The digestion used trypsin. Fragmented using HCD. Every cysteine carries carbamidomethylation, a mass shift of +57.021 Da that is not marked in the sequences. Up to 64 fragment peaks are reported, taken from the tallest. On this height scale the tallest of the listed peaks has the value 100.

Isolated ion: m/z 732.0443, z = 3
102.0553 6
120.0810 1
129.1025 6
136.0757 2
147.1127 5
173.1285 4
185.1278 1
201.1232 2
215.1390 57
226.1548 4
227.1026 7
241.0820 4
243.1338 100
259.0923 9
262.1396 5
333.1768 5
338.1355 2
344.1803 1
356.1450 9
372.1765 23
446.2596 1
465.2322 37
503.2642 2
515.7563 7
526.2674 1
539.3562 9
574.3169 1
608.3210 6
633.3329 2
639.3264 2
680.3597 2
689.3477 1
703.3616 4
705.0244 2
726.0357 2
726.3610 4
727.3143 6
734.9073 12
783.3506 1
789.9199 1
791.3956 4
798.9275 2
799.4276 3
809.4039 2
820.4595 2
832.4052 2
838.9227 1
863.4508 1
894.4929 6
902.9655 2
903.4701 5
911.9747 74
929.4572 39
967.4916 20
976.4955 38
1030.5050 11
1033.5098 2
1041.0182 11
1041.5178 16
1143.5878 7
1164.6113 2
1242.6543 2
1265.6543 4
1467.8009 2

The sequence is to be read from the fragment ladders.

The precursor at m/z 732.0443 with charge 3+ has a neutral mass of 2193.111 Da.

The y-ion series, read from the C-terminus, with a start of 19.018 (water plus a proton):
y1 147.1127: +128.0949 = K
y2 262.1396: +115.0269 = D
y3 333.1768: +71.0372 = A
y4 446.2596: +113.0828 = L/I
y5 574.3169: +128.0573 = Q
y6 703.3616: +129.0447 = E
y7 832.4052: +129.0436 = E
y8 929.4572: +97.0520 = P
y9 1030.5050: +101.0478 = T
y10 1143.5878: +113.0828 = L/I
y11 1242.6543: +99.0665 = V
y13 1467.8009: +225.1466 = a gap that fits K + P (order open)
Step from the final y ion to the whole peptide (MH+): 726.32 = a stretch of undetermined residues

b ions, from the N-terminus, starting at a proton (1.007):
b2 243.1338: +242.1265 = a gap that fits E + L/I, or K + N (order open)
b3 372.1765: +129.0427 = E
b(n) 727.3143: +355.1378 = a stretch of undetermined residues
b(n) 1164.6113: +437.2970 = a stretch of undetermined residues
b(n) 1265.6543: +101.0430 = T

Combined: [gap 242.1265]E[gap 355.1378][gap 225.1466]VLTPEEQLADK. These steps give only the mass of each gap. Any L could be I.

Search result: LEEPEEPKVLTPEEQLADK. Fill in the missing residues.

- LE: calculated 242.127, observed 242.1265
- PEE: calculated 355.138, observed 355.1378
- PK: calculated 225.148, observed 225.1466
Its calculated mass is 2193.105 Da, and the precursor gives 2193.111.

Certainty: almost certain, 99%
Labelled peaks:
- 102.0553: immonium E
- 129.1025: y1-H2O
- 147.1127: y1
- 185.1278: LA internal
- 215.1390: a2
- 226.1548: PK internal
- 227.1026: EP internal
- 241.0820: EE-H2O internal
- 243.1338: b2
- 259.0923: EE internal
- 262.1396: y2
- 333.1768: y3
- 338.1355: EEP-H2O internal
- 344.1803: a3
- 356.1450: EEP internal
- 372.1765: b3
- 446.2596: y4
- 465.2322: y8(2+)
- 515.7563: y9(2+)
- 526.2674: b9(2+)
- 539.3562: PKVLT internal
- 574.3169: y5
- 608.3210: y16(3+)
- 633.3329: b11(2+)
- 680.3597: PEEPKV internal
- 703.3616: y6
- 726.0357: parent-H2O(3+)
- 726.3610: parent-NH3(3+)
- 727.3143: b6
- 789.9199: y14-H2O(2+)
- 798.9275: y14(2+)
- 832.4052: y7
- 863.4508: y15(2+)
- 902.9655: y16-H2O(2+)
- 903.4701: y16-NH3(2+)
- 911.9747: y16(2+)
- 929.4572: y8
- 967.4916: y17-H2O(2+)
- 976.4955: y17(2+)
- 1030.5050: y9
- 1033.5098: b9-H2O
- 1041.0182: y18(2+)
- 1041.5178: y18(2+) iso1
- 1143.5878: y10
- 1164.6113: b10
- 1242.6543: y11
- 1265.6543: b11
- 1467.8009: y13